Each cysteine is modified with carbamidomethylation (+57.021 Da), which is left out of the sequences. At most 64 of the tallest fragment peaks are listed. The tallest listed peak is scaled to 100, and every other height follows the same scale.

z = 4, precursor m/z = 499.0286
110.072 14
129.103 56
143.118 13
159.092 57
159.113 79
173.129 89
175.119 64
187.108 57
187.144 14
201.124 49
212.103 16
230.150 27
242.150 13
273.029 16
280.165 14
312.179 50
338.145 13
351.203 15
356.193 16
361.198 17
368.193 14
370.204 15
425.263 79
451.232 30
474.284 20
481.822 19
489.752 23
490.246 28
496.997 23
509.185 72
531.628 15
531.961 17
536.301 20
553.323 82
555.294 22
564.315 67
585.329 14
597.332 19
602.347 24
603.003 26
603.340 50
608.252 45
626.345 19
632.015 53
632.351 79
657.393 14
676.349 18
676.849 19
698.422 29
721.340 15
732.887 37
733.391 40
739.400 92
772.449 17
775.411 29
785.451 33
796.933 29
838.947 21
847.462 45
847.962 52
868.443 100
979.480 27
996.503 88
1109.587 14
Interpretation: SSLLKLNQLQEWQLHR
How sure: 98%
PTMs: none | Molecular formula: C89H145N27O25 | Calculated monoisotopic mass: 1992.0905 Da | Precursor error: -2.6 ppm | Intensity explained: 44%
Identified fragments: 110.072 -> H immonium | 159.092 -> W immonium | 175.119 -> y1 | 312.179 -> y2 | 356.193 -> internal LNQ | 370.204 -> y5 2+ | 425.263 -> y3 | 451.232 -> y10 3+ | 489.752 -> y7-H2O 2+ | 490.246 -> y7-NH3 2+ | 531.628 -> y12 3+ | 531.961 -> y12 3+ 13C | 536.301 -> y4-NH3 | 553.323 -> y4 | 555.294 -> y8 2+ | 676.349 -> y10 2+ | 676.849 -> y10 2+ 13C | 732.887 -> y11 2+ | 733.391 -> y11 2+ 13C | 739.400 -> y5 | 796.933 -> y12 2+ | 868.443 -> y6 | 979.480 -> y7-NH3 | 996.503 -> y7 | 1109.587 -> y8

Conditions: Species: Homo sapiens. Fragmentation | HCD.